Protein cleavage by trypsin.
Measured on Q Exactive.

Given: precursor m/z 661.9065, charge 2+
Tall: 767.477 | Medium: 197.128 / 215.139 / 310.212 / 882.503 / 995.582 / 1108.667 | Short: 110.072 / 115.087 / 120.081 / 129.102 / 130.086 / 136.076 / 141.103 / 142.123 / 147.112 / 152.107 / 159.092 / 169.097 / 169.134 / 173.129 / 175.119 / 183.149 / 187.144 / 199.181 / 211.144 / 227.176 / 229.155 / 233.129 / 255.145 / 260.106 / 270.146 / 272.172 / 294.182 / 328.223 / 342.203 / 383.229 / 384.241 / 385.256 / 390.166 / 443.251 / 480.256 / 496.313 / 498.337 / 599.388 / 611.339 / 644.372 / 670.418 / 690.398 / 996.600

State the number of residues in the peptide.
Residues: 12.

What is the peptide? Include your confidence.
LTLIDPATLLPR
Probability: 99%

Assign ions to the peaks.
141.103 internal PA-CO; 169.097 internal PA; 175.119 y1; 183.149 internal LP-CO; 187.144 a2; 197.128 b2-H2O; 199.181 internal LI-CO; 211.144 internal LP; 215.139 b2; 227.176 internal LI; 255.145 y2-NH3; 270.146 internal PAT; 272.172 y2; 310.212 b3-H2O; 328.223 b3; 342.203 internal LID; 383.229 internal PATL; 384.241 y7^2; 385.256 y3; 443.251 internal TLID; 496.313 internal PATLL; 498.337 y4; 599.388 y5; 670.418 y6; 767.477 y7; 882.503 y8; 995.582 y9; 1108.667 y10

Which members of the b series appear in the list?
b2 and b3.

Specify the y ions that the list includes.
y1, y2, y3, y4, y5, y6, y7, y8, y9 and y10.

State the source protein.
Cullin-associated NEDD8-dissociated protein 1 isoform X1 (409918, A0A7M7R447), residues 960 to 971; it is shared, with other genes numbering 1.